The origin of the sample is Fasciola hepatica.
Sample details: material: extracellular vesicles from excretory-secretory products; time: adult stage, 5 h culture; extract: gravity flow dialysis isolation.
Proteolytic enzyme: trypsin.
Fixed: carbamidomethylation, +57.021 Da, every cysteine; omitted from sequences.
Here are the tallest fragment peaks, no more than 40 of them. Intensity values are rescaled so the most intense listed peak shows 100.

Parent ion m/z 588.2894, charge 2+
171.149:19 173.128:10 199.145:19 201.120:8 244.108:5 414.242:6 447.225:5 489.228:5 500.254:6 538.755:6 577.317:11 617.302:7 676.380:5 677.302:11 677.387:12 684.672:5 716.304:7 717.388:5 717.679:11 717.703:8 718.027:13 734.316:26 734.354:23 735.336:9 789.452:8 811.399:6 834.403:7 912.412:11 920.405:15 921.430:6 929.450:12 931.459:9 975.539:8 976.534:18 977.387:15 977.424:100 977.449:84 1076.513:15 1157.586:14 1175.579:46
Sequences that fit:
1. VVGWGTENGEK	confident, 99%
Mods: none
Elemental formula: C51H78N14O18
Calculated monoisotopic mass: 1174.5619 Da
Precursor error: +2.0 ppm
Explained intensity: 39%
Backbone bonds with an ion: 5 of 10
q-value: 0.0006
Protein match: Cathepsin B-like cysteine proteinase (D915_005958, A0A4E0S045)
Taxon: Fasciola hepatica
Peak annotations: 171.149 = a2+, 199.145 = b2+, 447.225 = y4+, 489.228 = y9++, 538.755 = y10++, 677.302 = y6+, 920.405 = y8+, 977.424 = y9+, 1076.513 = y10+, 1175.579 = precursor+